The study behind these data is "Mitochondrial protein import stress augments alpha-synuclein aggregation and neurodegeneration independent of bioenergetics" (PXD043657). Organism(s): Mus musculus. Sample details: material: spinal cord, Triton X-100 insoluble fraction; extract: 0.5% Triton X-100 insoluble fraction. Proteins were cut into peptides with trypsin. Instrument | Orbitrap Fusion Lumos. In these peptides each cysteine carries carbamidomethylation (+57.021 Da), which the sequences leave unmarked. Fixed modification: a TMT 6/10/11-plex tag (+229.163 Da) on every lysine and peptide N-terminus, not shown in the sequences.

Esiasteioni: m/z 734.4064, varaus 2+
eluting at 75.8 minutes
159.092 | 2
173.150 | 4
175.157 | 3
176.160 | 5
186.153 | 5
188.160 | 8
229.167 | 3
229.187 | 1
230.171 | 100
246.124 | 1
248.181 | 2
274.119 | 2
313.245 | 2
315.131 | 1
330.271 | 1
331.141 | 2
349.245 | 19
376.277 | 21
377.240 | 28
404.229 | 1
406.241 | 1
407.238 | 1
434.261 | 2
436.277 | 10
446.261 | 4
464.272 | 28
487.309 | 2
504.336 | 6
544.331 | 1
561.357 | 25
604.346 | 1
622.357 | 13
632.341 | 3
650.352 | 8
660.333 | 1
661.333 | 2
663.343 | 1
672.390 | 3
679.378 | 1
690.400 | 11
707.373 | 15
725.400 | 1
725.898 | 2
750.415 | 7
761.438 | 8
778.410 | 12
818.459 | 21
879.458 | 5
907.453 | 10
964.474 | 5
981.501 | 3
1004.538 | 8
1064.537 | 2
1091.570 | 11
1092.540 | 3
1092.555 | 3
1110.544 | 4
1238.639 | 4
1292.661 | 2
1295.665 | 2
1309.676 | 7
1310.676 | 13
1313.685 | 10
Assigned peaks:
- y1, 376.277
- y2, 504.336
- y3, 561.357
- y4, 690.400
- y5, 761.438
- y6, 818.459
- y7, 1004.538
- y8, 1091.570
- b1, 377.240
- b2, 464.272
- b3, 650.352
- b4, 707.373
- b5, 778.410
- b6, 907.453
- b7, 964.474
- b8, 1092.540
- y2-17, 487.309
- y3-17, 544.331
- y4-18, 672.390
- b2-18, 446.261
- b3-18, 632.341
- a1, 349.245
- a2, 436.277
- a3, 622.357
- a4, 679.378
- a5, 750.415
- a6, 879.458
- a8, 1064.537
- prec-18^2+, 725.400
- prec-17^2+, 725.898
- int. SW-28, 246.124
- int. SW, 274.119
- int. EGQ, 315.131
- int. SWG, 331.141
- imm(W), 159.092
- intact tag, 230.171
Peptide call: FSWGAEGQK (99%)
Calculated mass: 1466.7924 Da
Precursor mass error: +4.0 ppm
Matched intensity: 81%